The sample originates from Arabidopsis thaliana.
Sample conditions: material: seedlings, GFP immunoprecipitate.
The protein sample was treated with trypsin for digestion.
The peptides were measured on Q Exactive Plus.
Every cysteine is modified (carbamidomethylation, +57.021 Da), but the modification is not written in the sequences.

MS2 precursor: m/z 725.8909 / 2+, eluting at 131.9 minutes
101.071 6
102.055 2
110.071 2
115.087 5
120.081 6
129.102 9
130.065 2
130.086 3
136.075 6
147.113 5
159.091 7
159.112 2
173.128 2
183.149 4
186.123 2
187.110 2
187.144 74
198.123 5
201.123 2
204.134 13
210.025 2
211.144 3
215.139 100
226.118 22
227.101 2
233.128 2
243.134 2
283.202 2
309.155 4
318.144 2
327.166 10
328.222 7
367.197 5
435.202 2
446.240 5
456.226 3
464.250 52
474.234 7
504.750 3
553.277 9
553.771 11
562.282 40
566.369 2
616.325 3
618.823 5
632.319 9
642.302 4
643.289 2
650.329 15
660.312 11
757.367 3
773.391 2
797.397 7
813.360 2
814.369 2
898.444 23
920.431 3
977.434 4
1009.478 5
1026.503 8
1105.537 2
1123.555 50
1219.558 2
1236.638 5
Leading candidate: TLLPQTFWPYGK
Conf.: 0.99
Chemical formula: C72H103N15O17; Calculated mass: 1449.7656 Da; Mass error: +1.1 ppm; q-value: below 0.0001; Order not shown by the fragments: T1-L2
Ions assigned:
101.071 6 Imm-Q
102.055 2 unknown
110.071 2 unknown
115.087 5 unknown
120.081 6 Imm-F
129.102 9 y1-18
130.065 2 unknown
130.086 3 y1-17
136.075 6 Imm-Y
147.113 5 y1
159.091 7 Imm-W
159.112 2 unknown
173.128 2 unknown
183.149 4 int LP-28
186.123 2 y2-18
187.110 2 y2-17
187.144 74 a2
198.123 5 int PQ-28
201.123 2 unknown
204.134 13 y2
210.025 2 unknown
211.144 3 int LP
215.139 100 b2
226.118 22 int PQ
227.101 2 unknown
233.128 2 unknown
243.134 2 unknown
283.202 2 unknown
309.155 4 int PQT-18
318.144 2 int PYG
327.166 10 int PQT
328.222 7 b3
367.197 5 y3
435.202 2 int TFW
446.240 5 y4-18
456.226 3 unknown
464.250 52 y4
474.234 7 int PQTF
504.750 3 y8-18^2
553.277 9 y9-18^2
553.771 11 y9-17^2
562.282 40 y9^2
566.369 2 unknown
616.325 3 unknown
618.823 5 y10^2
632.319 9 unknown
642.302 4 unknown
643.289 2 unknown
650.329 15 y5
660.312 11 int PQTFW
757.367 3 int PQTFWP
773.391 2 unknown
797.397 7 y6
813.360 2 unknown
814.369 2 unknown
898.444 23 y7
920.431 3 unknown
977.434 4 unknown
1009.478 5 y8-17
1026.503 8 y8
1105.537 2 y9-18
1123.555 50 y9
1219.558 2 unknown
1236.638 5 y10